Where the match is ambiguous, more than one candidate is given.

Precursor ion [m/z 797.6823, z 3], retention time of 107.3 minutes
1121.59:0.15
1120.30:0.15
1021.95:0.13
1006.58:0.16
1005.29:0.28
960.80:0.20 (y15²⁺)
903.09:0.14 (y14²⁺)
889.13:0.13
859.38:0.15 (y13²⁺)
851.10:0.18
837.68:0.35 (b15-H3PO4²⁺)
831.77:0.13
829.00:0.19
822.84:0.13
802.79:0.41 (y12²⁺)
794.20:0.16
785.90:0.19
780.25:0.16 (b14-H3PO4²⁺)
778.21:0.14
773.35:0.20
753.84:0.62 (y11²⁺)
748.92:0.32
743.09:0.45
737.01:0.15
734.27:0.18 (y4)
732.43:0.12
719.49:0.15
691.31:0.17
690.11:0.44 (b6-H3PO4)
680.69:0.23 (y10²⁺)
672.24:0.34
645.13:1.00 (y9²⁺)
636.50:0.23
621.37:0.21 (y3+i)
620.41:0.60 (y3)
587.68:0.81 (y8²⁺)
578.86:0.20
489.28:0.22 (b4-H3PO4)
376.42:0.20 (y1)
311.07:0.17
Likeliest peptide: (+42.01)-S(+79.97)DFDSNPFADPDLNNPFK(+229.16) 70%; alternatively (+42.01)-SDFDS(+79.97)NPFADPDLNNPFK(+229.16) 25%
The peaks do not settle the modification site.
Protein match: Secretory carrier-associated membrane protein 1 (SCAMP1, O15126) | Species: Homo sapiens | Measured neutral mass: 2390.025 Da

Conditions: The biological source of the sample is Homo sapiens. Protease for the digest: trypsin. Mass spectrometer: Orbitrap Fusion Lumos. Fragmentation method: CID. Fragments were measured at unit resolution, so match them within 0.5 m/z.